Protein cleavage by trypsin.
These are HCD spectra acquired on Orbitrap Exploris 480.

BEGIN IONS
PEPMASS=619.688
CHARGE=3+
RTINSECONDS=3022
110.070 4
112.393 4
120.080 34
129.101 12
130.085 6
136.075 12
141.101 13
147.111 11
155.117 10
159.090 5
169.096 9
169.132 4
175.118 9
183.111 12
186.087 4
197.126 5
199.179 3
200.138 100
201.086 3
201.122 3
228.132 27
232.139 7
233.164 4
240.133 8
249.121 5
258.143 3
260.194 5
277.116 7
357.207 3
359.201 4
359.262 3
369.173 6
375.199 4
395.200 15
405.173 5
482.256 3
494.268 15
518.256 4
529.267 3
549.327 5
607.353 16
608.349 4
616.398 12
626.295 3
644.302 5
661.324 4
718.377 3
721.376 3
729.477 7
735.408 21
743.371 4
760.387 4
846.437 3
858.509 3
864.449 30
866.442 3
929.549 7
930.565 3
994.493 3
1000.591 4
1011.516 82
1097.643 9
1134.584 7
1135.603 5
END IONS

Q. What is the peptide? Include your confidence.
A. FGGTLANVPAAELGSIVIK, secure

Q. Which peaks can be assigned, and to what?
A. 120.080 (F immonium) | 129.101 (y1-H2O) | 130.085 (y1-NH3) | 147.111 (y1) | 260.194 (y2) | 359.262 (y3) | 529.267 (b6-H2O) | 549.327 (y11++) | 616.398 (y6) | 644.302 (b7-NH3) | 661.324 (b7) | 729.477 (y7) | 743.371 (b8-NH3) | 760.387 (b8) | 929.549 (y9) | 1000.591 (y10) | 1097.643 (y11)